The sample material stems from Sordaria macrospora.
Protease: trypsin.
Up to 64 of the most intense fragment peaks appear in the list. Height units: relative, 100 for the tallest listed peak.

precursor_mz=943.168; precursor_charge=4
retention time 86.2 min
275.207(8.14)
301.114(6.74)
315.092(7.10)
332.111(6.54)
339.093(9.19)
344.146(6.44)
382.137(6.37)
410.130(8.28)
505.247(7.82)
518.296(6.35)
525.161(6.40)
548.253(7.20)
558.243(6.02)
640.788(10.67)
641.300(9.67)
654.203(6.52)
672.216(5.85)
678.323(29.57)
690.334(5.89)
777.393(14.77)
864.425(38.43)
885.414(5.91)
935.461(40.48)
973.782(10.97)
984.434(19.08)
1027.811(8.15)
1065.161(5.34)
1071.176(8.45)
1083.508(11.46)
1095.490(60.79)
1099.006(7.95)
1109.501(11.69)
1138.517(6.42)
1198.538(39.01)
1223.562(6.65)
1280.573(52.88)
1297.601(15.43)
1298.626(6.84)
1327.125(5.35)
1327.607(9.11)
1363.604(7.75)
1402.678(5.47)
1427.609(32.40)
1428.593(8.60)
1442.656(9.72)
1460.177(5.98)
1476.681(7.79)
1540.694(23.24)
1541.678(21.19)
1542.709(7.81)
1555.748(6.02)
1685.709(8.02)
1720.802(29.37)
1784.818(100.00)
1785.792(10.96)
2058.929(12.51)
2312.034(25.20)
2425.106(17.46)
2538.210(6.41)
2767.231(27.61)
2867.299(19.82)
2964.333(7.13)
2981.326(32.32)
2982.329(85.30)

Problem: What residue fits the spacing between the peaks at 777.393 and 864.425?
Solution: A residue mass of 87.032, that of serine (S), matches the observed gap of 87.032.

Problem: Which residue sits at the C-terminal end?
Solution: That is lysine (K).

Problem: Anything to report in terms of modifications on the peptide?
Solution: Yes, this peptide carries oxidation on M22, carbamidomethylation on C25 and carbamidomethylation on C29.

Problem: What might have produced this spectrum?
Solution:
1. ADNGSDEVDVDDLLDHFQPFLM(ox)GQC(cam)ASVC(cam)NEKK	0.99

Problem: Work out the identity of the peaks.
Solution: 275.207: y2 | 301.114: b3 | 332.111: int SDE | 344.146: int DEV | 505.247: int PFLM(ox) | 518.296: y4 | 548.253: y9++ | 640.788: y11++ | 672.216: b7-NH3 | 678.323: y5 | 777.393: y6 | 864.425: y7 | 935.461: y8 | 1027.811: y26+++ | 1095.490: y9 | 1099.006: y18++ | 1223.562: y10 | 1280.573: y11 | 1327.125: y22++ | 1363.604: y12-CH4SO | 1427.609: y12 | 1540.694: y13 | 1784.818: y15 | 2312.034: y19 | 2425.106: y20 | 2538.210: y21 | 2867.299: y24 | 2964.333: y25-H2O | 2982.329: y25